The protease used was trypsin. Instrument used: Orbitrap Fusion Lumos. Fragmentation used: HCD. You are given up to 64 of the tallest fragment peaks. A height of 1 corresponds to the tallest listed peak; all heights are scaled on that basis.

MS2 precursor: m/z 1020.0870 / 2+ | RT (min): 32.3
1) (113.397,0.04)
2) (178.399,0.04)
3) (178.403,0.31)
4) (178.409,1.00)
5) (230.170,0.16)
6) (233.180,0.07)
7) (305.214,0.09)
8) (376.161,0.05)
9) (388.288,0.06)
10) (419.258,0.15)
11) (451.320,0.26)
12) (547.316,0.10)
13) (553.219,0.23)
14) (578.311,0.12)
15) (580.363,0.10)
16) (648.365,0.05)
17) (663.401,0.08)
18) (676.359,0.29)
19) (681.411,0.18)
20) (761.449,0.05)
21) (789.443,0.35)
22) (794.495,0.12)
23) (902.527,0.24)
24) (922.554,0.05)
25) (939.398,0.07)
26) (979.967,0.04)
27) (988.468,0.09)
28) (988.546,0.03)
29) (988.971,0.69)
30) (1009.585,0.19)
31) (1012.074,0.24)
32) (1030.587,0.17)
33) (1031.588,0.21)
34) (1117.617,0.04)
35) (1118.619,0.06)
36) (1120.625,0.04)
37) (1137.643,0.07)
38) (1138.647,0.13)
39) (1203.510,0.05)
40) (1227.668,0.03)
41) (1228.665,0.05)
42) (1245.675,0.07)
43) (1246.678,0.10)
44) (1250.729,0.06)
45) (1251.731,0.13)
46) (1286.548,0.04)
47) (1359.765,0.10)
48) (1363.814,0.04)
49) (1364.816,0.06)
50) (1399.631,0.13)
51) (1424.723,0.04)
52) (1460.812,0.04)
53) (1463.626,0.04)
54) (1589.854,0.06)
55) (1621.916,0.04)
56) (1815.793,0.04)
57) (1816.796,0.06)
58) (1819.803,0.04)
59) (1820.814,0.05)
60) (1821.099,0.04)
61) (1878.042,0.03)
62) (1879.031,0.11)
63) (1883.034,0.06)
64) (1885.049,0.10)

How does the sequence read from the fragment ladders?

Precursor m/z = 1020.0870, charge = 2+, neutral mass = 2038.159 Da.

y series (read from the C-terminus; start 19.018, water plus a proton):
y1 451.320: +432.302 = K(+304.21)
y2 580.363: +129.043 = E
y3 681.411: +101.048 = T
y4 794.495: +113.084 = L/I
y5 922.554: +128.059 = Q
y6 1009.585: +87.031 = S
y7 1137.643: +128.058 = Q
y8 1250.729: +113.086 = L/I
y9 1363.814: +113.085 = L/I
Step from the final y ion to the whole peptide (MH+): 675.35 = a gap that this step does not resolve

b ladder from the N-terminus, baseline proton = 1.007:
b1 419.258: +418.251 = N with the terminal +304.21
b2 547.316: +128.058 = Q
b3 676.359: +129.043 = E
b4 789.443: +113.084 = L/I
b5 902.527: +113.084 = L/I
b6 1030.587: +128.060 = Q
b7 1117.617: +87.030 = S
b8 1245.675: +128.058 = Q

The matched sequence, (+304.21)-NQELLQSQLTEK(+304.21), has a theoretical mass of 2038.156 Da. Caveat: nothing in these steps tells L from I.

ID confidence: 99%
Annotated peaks: 451.320 -> y(1), 580.363 -> y(2), 681.411 -> y(3), 794.495 -> y(4), 922.554 -> y(5), 1009.585 -> y(6), 1137.643 -> y(7), 1250.729 -> y(8), 1363.814 -> y(9), 419.258 -> b(1), 547.316 -> b(2), 676.359 -> b(3), 789.443 -> b(4), 902.527 -> b(5), 1030.587 -> b(6), 1117.617 -> b(7), 1245.675 -> b(8), 663.401 -> y(3)-H2O, 1120.625 -> y(7)-NH3, 1227.668 -> b(8)-H2O, 648.365 -> a(3), 761.449 -> a(4), 305.214 -> tag ion, 1031.588 -> b(6) iso1, 1118.619 -> b(7) iso1, 1246.678 -> b(8) iso1, 1364.816 -> y(9) iso1